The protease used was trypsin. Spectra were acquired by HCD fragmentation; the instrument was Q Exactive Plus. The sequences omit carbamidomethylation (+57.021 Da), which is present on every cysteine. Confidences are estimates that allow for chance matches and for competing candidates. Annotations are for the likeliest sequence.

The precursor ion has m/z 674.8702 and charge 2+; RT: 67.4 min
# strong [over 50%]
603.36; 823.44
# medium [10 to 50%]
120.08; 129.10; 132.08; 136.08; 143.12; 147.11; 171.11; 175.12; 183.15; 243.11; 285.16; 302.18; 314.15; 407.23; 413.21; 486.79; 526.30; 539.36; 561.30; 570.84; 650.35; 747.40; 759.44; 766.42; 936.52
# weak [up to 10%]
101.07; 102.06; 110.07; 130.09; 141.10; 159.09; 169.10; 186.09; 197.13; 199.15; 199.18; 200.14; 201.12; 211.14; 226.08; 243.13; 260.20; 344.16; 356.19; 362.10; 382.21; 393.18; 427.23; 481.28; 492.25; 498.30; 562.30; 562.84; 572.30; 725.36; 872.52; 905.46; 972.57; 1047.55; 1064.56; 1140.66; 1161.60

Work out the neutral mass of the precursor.
The expression (m/z − 1.00728) × 2 evaluates to 1347.726 Da.

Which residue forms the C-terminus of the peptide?
Lysine, symbol K.

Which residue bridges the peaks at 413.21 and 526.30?
Between the peaks lies a gap of 113.09, matching leucine or isoleucine (L/I), for which the residue mass is 113.08.

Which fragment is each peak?
147.11  y1
260.20  y2
407.23  y3
603.36  y5
766.42  y6
823.44  y7
936.52  y8
171.11  b2
285.16  b3
413.21  b4
526.30  b5
129.10  y1-H2O
130.09  y1-NH3
539.36  y5-CH4SO
759.44  y7-CH4SO
872.52  y8-CH4SO
1047.55  y9-NH3
1161.60  y10-NH3
143.12  a2
498.30  a5
186.09  int AN
197.13  int PV
243.11  int NQ
314.15  int ANQ
344.16  int PVM[Oxidation]
356.19  int NQI
427.23  int ANQI
101.07  imm(Q)
136.08  imm(Y)

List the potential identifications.
VANQIGYPVM[Oxidation]IK
Estimated probability: 99%

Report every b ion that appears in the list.
b2, b3, b4 and b5.

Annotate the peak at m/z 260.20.
That peak, m/z 260.20, is y2: the last 2 residues (IK), charge 1+.

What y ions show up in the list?
y1, y2, y3, y5, y6, y7 and y8.

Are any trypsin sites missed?
There are none.